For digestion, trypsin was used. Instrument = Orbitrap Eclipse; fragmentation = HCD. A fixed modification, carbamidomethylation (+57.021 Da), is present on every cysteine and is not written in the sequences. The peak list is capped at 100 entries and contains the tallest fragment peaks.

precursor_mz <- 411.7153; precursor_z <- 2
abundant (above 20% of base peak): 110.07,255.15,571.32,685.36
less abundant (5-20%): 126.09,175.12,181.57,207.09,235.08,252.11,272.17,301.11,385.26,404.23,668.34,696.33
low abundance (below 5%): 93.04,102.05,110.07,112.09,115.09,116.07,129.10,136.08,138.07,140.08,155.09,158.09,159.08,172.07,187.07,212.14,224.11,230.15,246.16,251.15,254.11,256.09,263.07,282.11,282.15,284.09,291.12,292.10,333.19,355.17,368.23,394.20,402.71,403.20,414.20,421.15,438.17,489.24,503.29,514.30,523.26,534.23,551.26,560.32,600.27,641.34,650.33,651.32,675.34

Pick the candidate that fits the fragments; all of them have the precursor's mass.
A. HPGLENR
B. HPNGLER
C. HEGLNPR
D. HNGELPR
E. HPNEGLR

Selected: D, HNGELPR. Looking at matched b and y ions, we get 2 for A, 2 for B, 4 for C, 9 for D and 2 for E.

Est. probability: 0.99
Assignments:
  102.05 imm E
  110.07 imm H
  112.09 imm R-NH3
  158.09 y1-NH3
  159.08 internal GE-CO
  172.07 internal NG
  175.12 y1
  187.07 internal GE
  224.11 a2
  235.08 b2-NH3
  252.11 b2
  255.15 y2-NH3
  272.17 y2
  291.12 b3-H2O
  292.10 b3-NH3
  301.11 internal NGE
  368.23 y3-NH3
  385.26 y3
  402.71 p-H2O²⁺
  403.20 p-NH3²⁺
  414.20 internal NGEL
  421.15 b4-NH3
  438.17 b4
  514.30 y4
  523.26 a5
  534.23 b5-NH3
  551.26 b5
  571.32 y5
  668.34 y6-NH3
  685.36 y6
Likely interfering peptide: M[Oxidation]DGVASAR, charge 2, m/z 411.69; its peaks: y2 246.16, b2 263.07, y3 333.19, y4 404.23, y5 503.29, y6 560.32, y7 675.34